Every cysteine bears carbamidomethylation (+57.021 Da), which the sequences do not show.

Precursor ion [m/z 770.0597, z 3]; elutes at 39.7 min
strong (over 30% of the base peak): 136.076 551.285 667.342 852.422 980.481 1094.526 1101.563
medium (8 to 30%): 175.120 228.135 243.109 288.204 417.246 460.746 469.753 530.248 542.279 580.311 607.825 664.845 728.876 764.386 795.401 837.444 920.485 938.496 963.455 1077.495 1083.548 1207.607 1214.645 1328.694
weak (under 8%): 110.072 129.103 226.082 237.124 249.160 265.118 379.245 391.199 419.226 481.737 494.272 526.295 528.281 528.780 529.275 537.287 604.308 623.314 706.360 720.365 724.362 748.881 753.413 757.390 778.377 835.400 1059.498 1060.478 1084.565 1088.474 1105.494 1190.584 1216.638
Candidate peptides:
1. KLHDETLTYLNQGQSYEIR: 99%
PTMs: none
Elemental formula: C101H158N28O34
Mass error: +3.4 ppm
Intensity explained: 90%
Backbone bonds with an ion: 16 of 18
Assignments: {"110.072": "imm(H)", "136.076": "imm(Y)", "175.120": "y(1)", "228.135": "LN internal", "237.124": "TY-CO internal", "243.109": "NQ internal", "265.118": "TY internal", "288.204": "y(2)", "379.245": "b(3)", "391.199": "YLN internal", "417.246": "y(3)", "419.226": "b(7)^2", "460.746": "b(8)-H2O^2", "469.753": "b(8)^2", "481.737": "y(8)-H2O^2", "494.272": "b(4)", "542.279": "b(9)-H2O^2", "551.285": "b(9)^2", "580.311": "y(4)", "604.308": "y(10)^2", "607.825": "b(10)^2", "623.314": "b(5)", "664.845": "b(11)^2", "667.342": "y(5)", "706.360": "b(6)-H2O", "720.365": "b(12)-NH3^2", "724.362": "b(6)", "728.876": "b(12)^2", "748.881": "b(13)-NH3^2", "757.390": "b(13)^2", "764.386": "parent-NH3^3", "778.377": "y(6)-NH3", "795.401": "y(6)", "835.400": "y(7)-NH3", "837.444": "b(7)", "852.422": "y(7)", "920.485": "b(8)-H2O", "938.496": "b(8)", "963.455": "y(8)-NH3", "980.481": "y(8)", "1077.495": "y(9)-NH3", "1083.548": "b(9)-H2O", "1094.526": "y(9)", "1101.563": "b(9)", "1190.584": "y(10)-NH3", "1207.607": "y(10)", "1214.645": "b(10)", "1328.694": "b(11)"}

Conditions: Biological source: Homo sapiens. Fragmentation used: HCD.